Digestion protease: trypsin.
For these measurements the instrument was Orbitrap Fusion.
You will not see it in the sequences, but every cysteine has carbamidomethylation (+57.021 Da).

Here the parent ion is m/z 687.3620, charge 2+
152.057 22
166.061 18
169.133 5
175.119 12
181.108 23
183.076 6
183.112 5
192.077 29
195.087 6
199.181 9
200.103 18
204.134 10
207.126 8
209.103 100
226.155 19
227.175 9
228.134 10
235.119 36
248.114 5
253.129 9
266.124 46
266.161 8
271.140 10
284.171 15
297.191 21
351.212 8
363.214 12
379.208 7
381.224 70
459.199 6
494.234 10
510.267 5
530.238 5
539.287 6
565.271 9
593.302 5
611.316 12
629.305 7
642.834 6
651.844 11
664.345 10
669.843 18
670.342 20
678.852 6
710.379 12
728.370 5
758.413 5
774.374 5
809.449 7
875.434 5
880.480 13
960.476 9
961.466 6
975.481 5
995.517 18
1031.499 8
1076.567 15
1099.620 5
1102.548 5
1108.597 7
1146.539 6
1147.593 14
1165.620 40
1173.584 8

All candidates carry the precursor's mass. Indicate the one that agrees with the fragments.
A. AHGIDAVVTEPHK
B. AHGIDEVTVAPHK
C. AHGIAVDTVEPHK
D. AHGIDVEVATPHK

The answer is A, AHGIDAVVTEPHK.

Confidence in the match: secure
Peak labels: 284.17 is y2 +HK, 381.22 is y3 +P, 510.27 is y4 +E, 611.32 is y5 +T, 710.38 is y6 +V, 809.45 is y7 +V, 880.48 is y8 +A, 995.52 is y9 +D, 1108.60 is y10 +I, 1165.62 is y11 +G, 651.84 is y12^2 +H, 209.10 is b2 +AH, 266.12 is b3 +G, 379.21 is b4 +I, 494.23 is b5 +D, 565.27 is b6 +A, 664.35 is b7 +V, 266.16 is y2-18, 363.21 is y3-18, 593.30 is y5-18, 642.83 is y12-18^2, 248.11 is b3-18, 975.48 is b10-18, 181.11 is a2, 351.21 is a4, 678.85 is prec-17^2, 195.09 is int. HG, 207.13 is int. PH-28, 235.12 is int. PH
Likely co-fragmented peptide: AQAAASDNEVLQR, charge 2, m/z 686.84; its peaks: 175.12 is y1, 200.10 is b2, 271.14 is b3, 758.41 is y6, 960.48 is y8, 1102.55 is y10, 1173.58 is y11